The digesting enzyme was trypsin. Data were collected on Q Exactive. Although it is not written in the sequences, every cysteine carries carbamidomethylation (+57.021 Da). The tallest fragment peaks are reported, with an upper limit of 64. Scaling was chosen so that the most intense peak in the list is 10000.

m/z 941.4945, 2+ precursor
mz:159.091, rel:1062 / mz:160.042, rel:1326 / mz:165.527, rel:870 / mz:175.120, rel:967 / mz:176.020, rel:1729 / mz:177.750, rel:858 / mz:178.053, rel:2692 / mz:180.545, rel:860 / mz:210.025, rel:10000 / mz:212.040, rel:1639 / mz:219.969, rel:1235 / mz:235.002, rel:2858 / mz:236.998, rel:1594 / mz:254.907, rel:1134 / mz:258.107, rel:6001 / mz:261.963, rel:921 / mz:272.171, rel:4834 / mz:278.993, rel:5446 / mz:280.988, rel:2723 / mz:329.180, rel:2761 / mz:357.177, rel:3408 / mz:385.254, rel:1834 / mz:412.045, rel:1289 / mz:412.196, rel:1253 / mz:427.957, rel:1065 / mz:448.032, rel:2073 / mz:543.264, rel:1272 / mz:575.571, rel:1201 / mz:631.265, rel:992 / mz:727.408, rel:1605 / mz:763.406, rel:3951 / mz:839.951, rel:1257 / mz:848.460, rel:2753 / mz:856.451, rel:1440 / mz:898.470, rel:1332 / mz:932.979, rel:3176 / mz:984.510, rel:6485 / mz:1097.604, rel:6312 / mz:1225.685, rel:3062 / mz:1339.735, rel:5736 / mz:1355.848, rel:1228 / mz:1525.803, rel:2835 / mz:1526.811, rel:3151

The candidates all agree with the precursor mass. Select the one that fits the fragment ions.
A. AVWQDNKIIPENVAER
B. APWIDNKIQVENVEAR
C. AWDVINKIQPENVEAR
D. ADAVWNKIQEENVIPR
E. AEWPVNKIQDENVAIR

D, that is, ADAVWNKIQEENVIPR.

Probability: 0.99
What each peak is:
mz,ion
175.120,y1
272.171,y2
385.254,y3
727.408,y6
856.451,y7
984.510,y8
1097.604,y9
1225.685,y10
1339.735,y11
1525.803,y12
763.406,y12++
848.460,y14++
258.107,b3
357.177,b4
543.264,b5
898.470,b8
839.951,y14-NH3++
329.180,a4
932.979,p-NH3++
159.091,Imm-W
1526.811,y12 M+1